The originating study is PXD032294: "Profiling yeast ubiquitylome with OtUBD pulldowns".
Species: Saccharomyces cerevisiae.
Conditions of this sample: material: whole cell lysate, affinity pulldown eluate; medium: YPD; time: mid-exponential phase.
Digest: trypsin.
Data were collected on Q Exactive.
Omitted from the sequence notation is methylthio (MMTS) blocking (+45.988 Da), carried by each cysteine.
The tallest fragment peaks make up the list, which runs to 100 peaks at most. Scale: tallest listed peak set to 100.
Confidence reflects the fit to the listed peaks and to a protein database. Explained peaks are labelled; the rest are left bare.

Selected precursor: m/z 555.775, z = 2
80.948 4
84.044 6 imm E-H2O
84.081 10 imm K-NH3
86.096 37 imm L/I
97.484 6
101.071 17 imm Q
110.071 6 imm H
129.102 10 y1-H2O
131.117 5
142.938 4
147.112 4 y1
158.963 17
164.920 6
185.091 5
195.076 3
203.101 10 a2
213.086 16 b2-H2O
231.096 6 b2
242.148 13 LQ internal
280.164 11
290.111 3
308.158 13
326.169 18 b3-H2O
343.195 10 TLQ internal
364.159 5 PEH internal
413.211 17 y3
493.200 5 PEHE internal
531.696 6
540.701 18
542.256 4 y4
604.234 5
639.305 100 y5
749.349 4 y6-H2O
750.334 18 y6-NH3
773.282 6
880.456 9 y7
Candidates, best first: {"ETLQPEHEK": "99%"}
Monoisotopic mass: 1109.5353 Da | Explained intensity: 75% | Protein's organism: Saccharomyces cerevisiae | Observed mass: 1109.535 Da | Stretches of unproven order: E1-T2, L3-Q4, H7-E8